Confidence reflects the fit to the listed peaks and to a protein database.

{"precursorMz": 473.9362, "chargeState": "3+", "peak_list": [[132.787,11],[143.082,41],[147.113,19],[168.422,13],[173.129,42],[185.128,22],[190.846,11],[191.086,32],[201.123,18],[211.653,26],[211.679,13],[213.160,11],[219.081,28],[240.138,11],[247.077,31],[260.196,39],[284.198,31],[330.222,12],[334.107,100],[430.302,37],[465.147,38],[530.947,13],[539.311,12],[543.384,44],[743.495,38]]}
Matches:
* SMDMIVSILAVLK (almost certain, 99%)
Mass error: -0.7 ppm; Share of listed intensity explained: 72%; Cleavages seen: 8 of 12; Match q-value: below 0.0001; Protein: Surfactin synthase subunit 1 (srfAA, P27206); Species: Bacillus subtilis; Measured neutral mass: 1418.787 Da; Order not shown by the fragments: S1-M2, I5-V6, S7-I8, A10-V11
Marked peaks: b3 (334.107), y5 (543.384), internal SI-CO (173.129), y2 (260.196), b4 (465.147), y7 (743.495), y4 (430.302), a2 (191.086), internal LAV (284.198), b2 (219.081), internal LA (185.128), y1 (147.113), internal SI (201.123), internal IV (213.160)

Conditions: Taxon: Bacillus subtilis subsp. subtilis str. 168. Sample details: strain: 168. Cleaved with trypsin. Spectra were acquired on Q Exactive.